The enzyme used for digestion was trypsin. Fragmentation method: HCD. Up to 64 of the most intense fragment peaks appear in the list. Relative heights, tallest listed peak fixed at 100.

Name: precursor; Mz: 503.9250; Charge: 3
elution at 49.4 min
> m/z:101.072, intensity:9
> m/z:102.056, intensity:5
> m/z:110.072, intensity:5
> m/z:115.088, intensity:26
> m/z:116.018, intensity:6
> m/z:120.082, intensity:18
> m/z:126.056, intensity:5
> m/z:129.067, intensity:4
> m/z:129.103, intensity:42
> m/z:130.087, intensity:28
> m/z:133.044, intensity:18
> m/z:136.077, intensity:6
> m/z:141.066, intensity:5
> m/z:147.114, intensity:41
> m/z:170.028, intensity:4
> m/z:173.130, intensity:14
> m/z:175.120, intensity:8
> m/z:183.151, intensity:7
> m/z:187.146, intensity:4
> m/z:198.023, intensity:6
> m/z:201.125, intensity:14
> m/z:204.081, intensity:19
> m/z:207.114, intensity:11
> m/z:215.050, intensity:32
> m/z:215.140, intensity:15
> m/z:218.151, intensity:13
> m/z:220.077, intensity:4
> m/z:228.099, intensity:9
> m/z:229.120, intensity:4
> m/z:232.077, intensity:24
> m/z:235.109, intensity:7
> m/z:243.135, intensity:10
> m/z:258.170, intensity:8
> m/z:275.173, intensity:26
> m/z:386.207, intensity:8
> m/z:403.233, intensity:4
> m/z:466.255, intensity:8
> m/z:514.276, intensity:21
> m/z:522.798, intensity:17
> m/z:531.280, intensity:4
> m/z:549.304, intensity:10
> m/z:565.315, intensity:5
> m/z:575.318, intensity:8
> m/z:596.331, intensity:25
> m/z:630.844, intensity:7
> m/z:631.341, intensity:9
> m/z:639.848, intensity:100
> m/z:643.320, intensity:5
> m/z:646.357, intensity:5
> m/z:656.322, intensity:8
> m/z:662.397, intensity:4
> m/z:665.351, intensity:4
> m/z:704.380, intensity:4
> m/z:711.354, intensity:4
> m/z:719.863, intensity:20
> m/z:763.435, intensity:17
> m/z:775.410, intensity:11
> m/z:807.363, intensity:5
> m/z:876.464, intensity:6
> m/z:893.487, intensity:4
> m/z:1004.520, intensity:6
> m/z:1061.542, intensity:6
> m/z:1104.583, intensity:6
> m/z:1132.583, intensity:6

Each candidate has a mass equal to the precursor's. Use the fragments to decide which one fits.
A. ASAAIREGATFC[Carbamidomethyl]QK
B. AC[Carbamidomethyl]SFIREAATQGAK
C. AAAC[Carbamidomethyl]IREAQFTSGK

B: AC[Carbamidomethyl]SFIREAATQGAK. Matched b and y ions stand at 3 for A, 12 for B and 2 for C.

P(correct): 99%
Fragment annotation:
101.07 → imm(Q)
102.06 → imm(E)
120.08 → imm(F)
129.07 → internal-GA
129.10 → y1-H2O
130.09 → y1-NH3
133.04 → imm(C(cam))
147.11 → y1
201.13 → y2-NH3
204.08 → a2
207.11 → internal-SF-CO
218.15 → y2
232.08 → b2
235.11 → internal-SF
275.17 → y3
386.21 → y4-NH3
403.23 → y4
466.26 → y9++
522.80 → y10++
575.32 → y6
596.33 → y11++
630.84 → y12-H2O++
631.34 → y12-NH3++
639.85 → y12++
646.36 → y7
711.35 → y13-NH3++
719.86 → y13++